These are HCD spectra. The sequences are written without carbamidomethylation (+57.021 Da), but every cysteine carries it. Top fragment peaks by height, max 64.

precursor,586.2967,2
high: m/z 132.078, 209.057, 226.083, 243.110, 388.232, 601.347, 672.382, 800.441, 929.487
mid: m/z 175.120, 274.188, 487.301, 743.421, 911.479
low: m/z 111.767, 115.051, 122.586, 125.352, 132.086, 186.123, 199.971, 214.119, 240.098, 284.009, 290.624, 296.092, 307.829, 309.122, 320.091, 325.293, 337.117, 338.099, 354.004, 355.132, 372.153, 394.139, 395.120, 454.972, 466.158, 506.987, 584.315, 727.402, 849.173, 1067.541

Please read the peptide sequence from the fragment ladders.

The precursor sits at m/z 586.2967 with charge 2+, so the neutral mass is 1170.579 Da.

y ladder, starting at 19.018 for water plus a proton, read from the C-terminus:
y1 175.120: +156.102 = R
y2 274.188: +99.068 = V
y3 388.232: +114.044 = N
y4 487.301: +99.069 = V
y5 601.347: +114.046 = N
y6 672.382: +71.035 = A
y7 743.421: +71.039 = A
y8 800.441: +57.020 = G
y9 929.487: +129.046 = E
Step from the last y ion to MH+: 242.10 = a gap, perhaps N + Q

b ladder (N-terminus first), start = proton (1.007):
b2 243.110: +242.103 = a gap, perhaps N + Q
b3 372.153: +129.043 = E

So far the sequence reads {242.103}EGAANVNVR, with masses in place of the unread parts.

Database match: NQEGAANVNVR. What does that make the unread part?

NQ accounts for the 242.103 gap (calc. 242.102).
Peptide mass: 1170.574 Da (calculated).

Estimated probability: 99%
Marked peaks:
mz,ion
175.120,y1
274.188,y2
388.232,y3
487.301,y4
601.347,y5
672.382,y6
743.421,y7
800.441,y8
929.487,y9
243.110,b2
372.153,b3
584.315,y5-NH3
911.479,y9-H2O
226.083,b2-NH3
186.123,internal NV-CO
214.119,internal NV